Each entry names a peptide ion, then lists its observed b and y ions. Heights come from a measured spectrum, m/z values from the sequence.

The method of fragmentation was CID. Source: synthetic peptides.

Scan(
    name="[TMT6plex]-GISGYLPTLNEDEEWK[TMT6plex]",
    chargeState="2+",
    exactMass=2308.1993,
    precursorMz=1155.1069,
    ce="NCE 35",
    peakList=[(376.2757,6,"y1"),(400.2757,5,"b2"),(487.3078,7,"b3"),(544.3292,13,"b4"),(562.3550,15,"y2"),(691.3976,8,"y3"),(707.3926,51,"b5"),(820.4766,86,"b6"),(917.5294,3,"b7"),(935.4672,9,"y5"),(1018.5771,7,"b8"),(1064.5098,6,"y6"),(1131.6611,8,"b9"),(1178.5527,14,"y7"),(1245.7041,4,"b10"),(1291.6367,5,"y8"),(1374.7467,6,"b11"),(1392.6844,5,"y9"),(1489.7736,100,"b12"),(1602.8213,13,"y11"),(1618.8162,5,"b13"),(1747.8588,9,"b14"),(1765.8846,2,"y12"),(1822.9060,3,"y13"),(1909.9381,6,"y14"),(1933.9381,3,"b15")]
)

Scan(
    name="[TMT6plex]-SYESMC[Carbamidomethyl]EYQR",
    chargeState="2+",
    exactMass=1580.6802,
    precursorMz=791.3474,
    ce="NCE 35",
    peakList=[(303.1775,3,"y2"),(317.2022,20,"b1"),(466.2408,48,"y3"),(480.2656,16,"b2"),(487.1969,1,"y7 2+"),(595.2834,13,"y4"),(609.3082,57,"b3"),(633.2499,6,"y9 2+"),(696.3402,36,"b4"),(755.3141,24,"y5"),(827.3807,40,"b5"),(886.3546,16,"y6"),(973.3866,87,"y7"),(987.4113,32,"b6"),(1102.4292,22,"y8"),(1116.4539,100,"b7"),(1265.4926,34,"y9"),(1279.5172,34,"b8"),(1407.5758,40,"b9")]
)

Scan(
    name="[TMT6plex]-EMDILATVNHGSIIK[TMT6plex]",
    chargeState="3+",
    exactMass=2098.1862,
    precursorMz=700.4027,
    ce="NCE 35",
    peakList=[(359.2128,8,"b1"),(373.7523,2,"y5 2+"),(376.2757,46,"y1"),(442.2818,26,"y6 2+"),(489.3598,64,"y2"),(490.2533,26,"b2"),(499.3032,14,"y7 2+"),(548.8375,4,"y8 2+"),(599.3613,16,"y9 2+"),(602.4438,36,"y3"),(605.2802,38,"b3"),(634.8798,8,"y10 2+"),(677.3553,60,"b10 2+"),(689.4759,46,"y4"),(705.8661,6,"b11 2+"),(718.3643,28,"b4"),(746.4974,100,"y5"),(747.9639,46,"y12 2+"),(749.3821,44,"b12 2+"),(805.9241,38,"b13 2+"),(831.4484,24,"b5"),(862.4661,24,"b14 2+"),(870.9976,6,"y14 2+"),(883.5563,18,"y6"),(902.4855,24,"b6"),(997.5992,18,"y7"),(1003.5331,16,"b7"),(1096.6676,4,"y8"),(1102.6016,6,"b8"),(1216.6445,26,"b9")]
)

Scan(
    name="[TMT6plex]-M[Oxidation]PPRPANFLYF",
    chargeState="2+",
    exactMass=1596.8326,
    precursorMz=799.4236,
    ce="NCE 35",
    peakList=[(329.1496,10,"y2"),(377.2056,18,"b1"),(412.7361,5,"b5 2+"),(505.2762,3,"b7 2+"),(514.2716,2,"y8 2+"),(571.3112,1,"b3"),(578.8104,12,"b8 2+"),(589.3021,14,"y4"),(611.3244,4,"y10 2+"),(635.3524,52,"b9 2+"),(703.3450,10,"y5"),(716.8841,57,"b10 2+"),(727.4122,6,"b4"),(774.3821,2,"y6"),(871.4349,5,"y7"),(895.5021,1,"b6"),(1009.5450,2,"b7"),(1027.5360,2,"y8"),(1124.5887,9,"y9"),(1156.6135,2,"b8"),(1221.6415,100,"y10"),(1269.6975,9,"b9")]
)

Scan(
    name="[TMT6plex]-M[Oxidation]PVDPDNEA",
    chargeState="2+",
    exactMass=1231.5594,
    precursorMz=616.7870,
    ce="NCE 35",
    peakList=[(377.2056,13,"b1"),(474.2584,11,"b2"),(545.2202,24,"y5"),(573.3268,100,"b3"),(660.2471,29,"y6"),(688.3537,40,"b4"),(856.3683,6,"y8"),(900.4334,5,"b6"),(1014.4764,5,"b7")]
)

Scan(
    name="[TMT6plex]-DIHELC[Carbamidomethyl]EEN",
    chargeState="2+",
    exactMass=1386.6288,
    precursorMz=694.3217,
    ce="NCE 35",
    peakList=[(262.1034,2,"y2"),(345.1971,8,"b1"),(362.6950,6,"b4 2+"),(391.1460,2,"y3"),(419.2370,19,"b5 2+"),(458.2812,7,"b2"),(465.6847,1,"y7 2+"),(499.2523,23,"b6 2+"),(522.2267,1,"y8 2+"),(551.1766,12,"y4"),(563.7737,52,"b7 2+"),(595.3401,21,"b3"),(628.2949,100,"b8 2+"),(664.2607,17,"y5"),(724.3827,22,"b4"),(793.3033,4,"y6"),(837.4668,36,"b5"),(930.3622,2,"y7"),(997.4974,13,"b6"),(1043.4463,4,"y8"),(1126.5400,7,"b7"),(1255.5826,1,"b8")]
)

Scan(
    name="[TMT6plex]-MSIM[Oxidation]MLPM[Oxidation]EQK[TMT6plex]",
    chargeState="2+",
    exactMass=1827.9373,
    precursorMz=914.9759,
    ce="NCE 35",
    peakList=[(376.2757,20,"y1"),(504.3343,20,"y2"),(561.3268,20,"b3"),(839.4026,60,"b5"),(877.4651,100,"y5"),(952.4868,80,"b6"),(990.5491,20,"y6")]
)

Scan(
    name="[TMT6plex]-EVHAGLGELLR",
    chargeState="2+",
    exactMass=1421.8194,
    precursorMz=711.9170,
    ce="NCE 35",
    peakList=[(288.2030,32,"y2"),(350.7213,2,"y6 2+"),(359.2128,73,"b1"),(362.2030,16,"b5 2+"),(379.2320,2,"y7 2+"),(401.2871,29,"y3"),(418.7450,11,"b6 2+"),(447.2558,19,"b7 2+"),(458.2812,53,"b2"),(483.2800,45,"y9 2+"),(511.7770,94,"b8 2+"),(530.3297,11,"y4"),(532.8142,7,"y10 2+"),(568.3191,53,"b9 2+"),(587.3511,21,"y5"),(595.3401,51,"b3"),(624.8611,24,"b10 2+"),(666.3773,42,"b4"),(700.4352,13,"y6"),(723.3987,14,"b5"),(757.4567,56,"y7"),(828.4938,68,"y8"),(836.4828,21,"b6"),(893.5042,11,"b7"),(965.5527,100,"y9"),(1022.5468,38,"b8"),(1064.6211,67,"y10"),(1135.6309,42,"b9"),(1248.7150,50,"b10")]
)

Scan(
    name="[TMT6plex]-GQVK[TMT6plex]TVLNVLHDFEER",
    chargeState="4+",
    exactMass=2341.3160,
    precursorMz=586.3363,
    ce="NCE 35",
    peakList=[(175.1190,5,"y1"),(287.1917,2,"b1"),(304.1616,12,"y2"),(315.8190,2,"y7 3+"),(348.1534,1,"y5 2+"),(415.2502,4,"b2"),(416.6828,59,"y6 2+"),(424.5508,1,"y10 3+"),(433.2041,4,"y3"),(436.2919,13,"b4 2+"),(457.5736,4,"y11 3+"),(473.2249,48,"y7 2+"),(486.8158,23,"b5 2+"),(491.2562,1,"y12 3+"),(514.3187,6,"b3"),(522.7591,9,"y8 2+"),(536.3500,57,"b6 2+"),(550.0152,48,"b11 3+"),(580.2725,20,"y4"),(592.8920,22,"b7 2+"),(636.3226,2,"y10 2+"),(637.3803,8,"b13 3+"),(643.3649,3,"y14 3+"),(649.9135,95,"b8 2+"),(680.3945,45,"b14 3+"),(685.8568,12,"y11 2+"),(686.0511,6,"y15 3+"),(695.2995,54,"y5"),(699.4477,100,"b9 2+"),(723.4087,28,"b15 3+"),(736.3806,2,"y12 2+"),(755.9897,63,"b10 2+"),(824.5192,2,"b11 2+"),(832.3584,65,"y6"),(882.0327,2,"b12 2+"),(945.4424,11,"y7"),(955.5668,2,"b13 2+"),(1044.5109,2,"y8"),(1158.5538,1,"y9")]
)

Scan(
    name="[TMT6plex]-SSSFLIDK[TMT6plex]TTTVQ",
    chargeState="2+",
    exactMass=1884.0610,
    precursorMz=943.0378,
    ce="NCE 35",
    peakList=[(317.2022,3,"b1"),(404.2343,4,"b2"),(491.2663,8,"b3"),(638.3347,20,"b4"),(668.8975,24,"b8 2+"),(697.9083,7,"y10 2+"),(719.4213,28,"b9 2+"),(751.4188,31,"b5"),(769.9451,23,"b10 2+"),(784.9403,3,"y12 2+"),(820.4690,88,"b11 2+"),(864.5028,24,"b6"),(870.0032,59,"b12 2+"),(906.5458,58,"y6"),(979.5298,100,"b7"),(1021.5727,21,"y7"),(1134.6567,13,"y8"),(1247.7408,9,"y9"),(1336.7877,3,"b8"),(1394.8092,5,"y10"),(1437.8353,2,"b9"),(1481.8413,4,"y11"),(1538.8831,1,"b10"),(1568.8733,4,"y12"),(1639.9307,1,"b11")]
)

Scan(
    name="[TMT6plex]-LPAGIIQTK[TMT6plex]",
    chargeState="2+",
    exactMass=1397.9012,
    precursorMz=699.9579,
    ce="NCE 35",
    peakList=[(343.2543,31,"b1"),(376.2757,5,"y1"),(440.3070,1,"b2"),(477.3234,9,"y2"),(511.3441,3,"b3"),(528.8344,9,"y8 2+"),(568.3656,4,"b4"),(605.3820,13,"y3"),(681.4497,9,"b5"),(718.4661,15,"y4"),(794.5338,5,"b6"),(831.5501,3,"y5"),(888.5716,7,"y6"),(922.5923,4,"b7"),(959.6087,3,"y7"),(1023.6400,2,"b8"),(1056.6615,100,"y8")]
)

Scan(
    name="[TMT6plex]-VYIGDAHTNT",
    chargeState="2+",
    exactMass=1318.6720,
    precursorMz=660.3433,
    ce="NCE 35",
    peakList=[(329.2386,3,"b1"),(335.1561,3,"y3"),(472.2150,7,"y4"),(492.3019,4,"b2"),(493.2689,36,"b7 2+"),(543.2521,65,"y5"),(543.7927,30,"b8 2+"),(600.8141,100,"b9 2+"),(605.3860,10,"b3"),(715.3005,4,"y7"),(777.4344,61,"b5"),(828.3846,7,"y8"),(848.4716,30,"b6"),(985.5305,12,"b7"),(991.4479,3,"y9")]
)

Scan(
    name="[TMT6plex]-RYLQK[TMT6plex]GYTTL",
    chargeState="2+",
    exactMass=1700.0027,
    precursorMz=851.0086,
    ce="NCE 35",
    peakList=[(386.2713,16,"b1"),(549.3347,5,"b2"),(574.3712,37,"b5 2+"),(576.8449,1,"y8 2+"),(602.8820,35,"b6 2+"),(662.4187,20,"b3"),(684.4136,38,"b7 2+"),(734.9374,65,"b8 2+"),(785.4613,100,"b9 2+"),(790.4773,37,"b4"),(911.5400,24,"y6"),(1039.5985,11,"y7"),(1147.7352,3,"b5"),(1152.6826,10,"y8"),(1204.7566,3,"b6"),(1315.7460,25,"y9"),(1367.8199,4,"b7"),(1468.8677,1,"b8")]
)